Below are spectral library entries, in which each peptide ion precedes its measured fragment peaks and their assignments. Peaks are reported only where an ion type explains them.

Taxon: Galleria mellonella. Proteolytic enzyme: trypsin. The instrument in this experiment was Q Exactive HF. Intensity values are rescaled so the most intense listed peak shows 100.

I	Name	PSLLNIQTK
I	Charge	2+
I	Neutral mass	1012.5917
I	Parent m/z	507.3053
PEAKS
mz[230.150]=7 (y2-H2O);
mz[248.161]=28 (y2);
mz[280.166]=31 (b3-H2O);
mz[296.199]=6 (internal SLL-H2O);
mz[298.177]=26 (b3);
mz[314.208]=6 (internal SLL);
mz[341.220]=19 (internal LLN);
mz[356.193]=6 (internal NIQ);
mz[358.209]=21 (y3-H2O);
mz[359.192]=30 (y3-NH3);
mz[376.220]=32 (y3);
mz[383.265]=7 (a4);
mz[411.260]=7 (b4);
mz[428.250]=13 (internal SLLN);
mz[457.243]=4 (internal NIQT);
mz[489.305]=28 (y4);
mz[525.306]=19 (b5);
mz[586.324]=6 (y5-NH3);
mz[603.349]=47 (y5);
mz[638.386]=6 (b6);
mz[716.431]=62 (y6);
mz[829.517]=46 (y7);
mz[898.535]=11 (y8-H2O);
mz[916.548]=100 (y8)
Probability: 0.99

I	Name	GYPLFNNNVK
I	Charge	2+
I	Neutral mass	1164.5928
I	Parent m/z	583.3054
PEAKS
mz[211.145]=27 (internal PL);
mz[221.093]=6 (b2);
mz[229.093]=6 (internal NN);
mz[233.166]=2 (internal LF-CO);
mz[246.182]=4 (y2);
mz[261.160]=1 (internal LF);
mz[262.119]=3 (internal FN);
mz[318.146]=5 (b3);
mz[328.164]=4 (internal NNV);
mz[343.138]=7 (internal NNN);
mz[343.201]=2 (y3-NH3);
mz[358.214]=4 (internal PLF);
mz[360.223]=7 (y3);
mz[376.163]=3 (internal FNN);
mz[442.206]=4 (internal NNNV);
mz[457.242]=4 (y4-NH3);
mz[464.751]=2 (y8-NH3++);
mz[472.257]=3 (internal PLFN);
mz[473.262]=38 (y8++);
mz[490.204]=7 (internal FNNN);
mz[571.286]=8 (y5-NH3);
mz[588.310]=21 (y5);
mz[700.345]=7 (internal PLFNNN);
mz[718.354]=10 (y6-NH3);
mz[735.379]=100 (y6);
mz[831.439]=4 (y7-NH3);
mz[848.463]=52 (y7);
mz[928.491]=4 (y8-NH3);
mz[945.516]=30 (y8)
Probability: 0.99

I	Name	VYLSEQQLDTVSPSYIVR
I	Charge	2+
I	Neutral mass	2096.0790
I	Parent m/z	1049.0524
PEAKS
mz[235.145]=34 (a2);
mz[263.140]=48 (b2);
mz[274.188]=9 (y2);
mz[345.142]=10 (internal SEQ);
mz[376.224]=10 (b3);
mz[734.424]=51 (y6);
mz[821.453]=100 (y7);
mz[920.518]=30 (y8);
mz[1021.582]=34 (y9);
mz[1118.595]=9 (y10-H2O);
mz[1136.596]=75 (y10);
mz[1249.682]=52 (y11);
mz[1377.755]=33 (y12);
mz[1505.782]=25 (y13);
mz[1721.864]=13 (y15)
Probability: 0.99